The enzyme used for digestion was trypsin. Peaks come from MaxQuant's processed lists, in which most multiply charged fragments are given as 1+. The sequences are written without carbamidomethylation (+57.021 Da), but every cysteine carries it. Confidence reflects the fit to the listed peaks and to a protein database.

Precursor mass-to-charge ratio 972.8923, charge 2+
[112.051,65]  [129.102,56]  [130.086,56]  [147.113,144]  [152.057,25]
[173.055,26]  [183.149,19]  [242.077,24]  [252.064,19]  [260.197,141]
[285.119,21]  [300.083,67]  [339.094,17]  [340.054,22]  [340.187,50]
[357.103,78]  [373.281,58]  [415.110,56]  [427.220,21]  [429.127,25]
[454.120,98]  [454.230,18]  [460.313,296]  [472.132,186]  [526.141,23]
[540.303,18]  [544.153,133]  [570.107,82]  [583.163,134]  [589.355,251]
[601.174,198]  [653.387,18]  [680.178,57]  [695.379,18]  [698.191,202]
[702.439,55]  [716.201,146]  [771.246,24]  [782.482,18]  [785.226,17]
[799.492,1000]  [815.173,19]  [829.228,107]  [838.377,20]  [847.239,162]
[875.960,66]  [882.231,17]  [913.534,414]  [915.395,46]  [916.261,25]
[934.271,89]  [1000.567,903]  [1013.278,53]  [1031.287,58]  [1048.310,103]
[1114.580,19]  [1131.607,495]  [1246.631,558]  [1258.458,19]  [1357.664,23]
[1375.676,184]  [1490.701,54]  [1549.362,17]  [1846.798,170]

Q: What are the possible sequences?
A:
* GDS[Phospho]DDEDMSNPIESLLK: 99%

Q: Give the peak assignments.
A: 147.113 [y1], 260.197 [y2], 373.281 [y3], 460.313 [y4], 589.355 [y5], 702.439 [y6], 799.492 [y7], 913.534 [y8], 1000.567 [y9], 1131.607 [y10], 1246.631 [y11], 1375.676 [y12], 1490.701 [y13], 173.055 [b2], 340.054 [b3], 570.107 [b5], 129.102 [y1-H2O], 130.086 [y1-NH3], 1114.580 [y10-NH3], 1357.664 [y12-H2O], 242.077 [b3-H3PO4], 357.103 [b4-H3PO4], 472.132 [b5-H3PO4], 601.174 [b6-H3PO4], 716.201 [b7-H3PO4], 847.239 [b8-H3PO4], 934.271 [b9-H3PO4], 1048.310 [b10-H3PO4], 1258.458 [b12-H3PO4], 340.187 [int. PIE], 427.220 [int. PIES], 454.230 [int. NPIE], 540.303 [int. PIESL], 653.387 [int. PIESLL]

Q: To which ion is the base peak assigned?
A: Peak m/z 799.492 -> y7: the last 7 residues (PIESLLK), charge 1+.

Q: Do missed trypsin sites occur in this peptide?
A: None.